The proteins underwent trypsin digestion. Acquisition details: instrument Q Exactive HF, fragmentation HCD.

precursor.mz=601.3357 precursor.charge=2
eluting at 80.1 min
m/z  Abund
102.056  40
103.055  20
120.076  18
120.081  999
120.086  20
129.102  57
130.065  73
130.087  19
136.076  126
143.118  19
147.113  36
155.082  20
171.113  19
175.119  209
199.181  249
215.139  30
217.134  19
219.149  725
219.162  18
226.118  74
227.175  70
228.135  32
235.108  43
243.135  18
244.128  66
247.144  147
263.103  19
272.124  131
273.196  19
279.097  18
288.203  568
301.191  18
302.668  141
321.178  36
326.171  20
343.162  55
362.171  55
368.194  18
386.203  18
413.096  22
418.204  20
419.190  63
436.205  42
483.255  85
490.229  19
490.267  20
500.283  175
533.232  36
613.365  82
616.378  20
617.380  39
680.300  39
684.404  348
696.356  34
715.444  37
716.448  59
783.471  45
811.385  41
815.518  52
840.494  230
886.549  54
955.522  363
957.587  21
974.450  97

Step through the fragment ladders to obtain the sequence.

The precursor, m/z 601.3357 with charge state 2+, has neutral mass 1200.657 Da.

The y-ion series, read from the C-terminus, with a start of 19.018 (water plus a proton):
y1 175.119: +156.101 = R
y2 288.203: +113.084 = L/I
y4 500.283: +212.080 = possibly D + P
y5 613.365: +113.082 = L/I
y6 684.404: +71.039 = A
y7 783.471: +99.067 = V
y8 840.494: +57.023 = G
y9 955.522: +115.028 = D
How far from the last y ion to MH+? 246.14 = possibly F + V

b ions in order from the N-terminus, measured from a proton (1.007):
b2 247.144: +246.137 = possibly F + V
b3 362.171: +115.027 = D
b4 419.190: +57.019 = G

Together the steps give <246.137>DGVAL<212.080>LR, with each open stretch written as its mass. L stands for leucine or isoleucine, which have the same mass.

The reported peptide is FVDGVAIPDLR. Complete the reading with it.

246.137 = FV (calculated 246.137)
212.080 = PD (calculated 212.080)
Whole peptide: calculated 1200.650 Da, measured 1200.657.

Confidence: 0.99
Peak labels:
120.08  imm(F)
143.12  internal VA-CO
171.11  internal VA
175.12  y1
219.15  a2
228.14  internal GVA
247.14  b2
272.12  internal VDG
288.20  y2
326.17  internal IPD
343.16  internal DGVA
362.17  b3
386.20  y3-NH3
419.19  b4
483.26  y4-NH3
500.28  y4
613.37  y5
684.40  y6
783.47  y7
840.49  y8
955.52  y9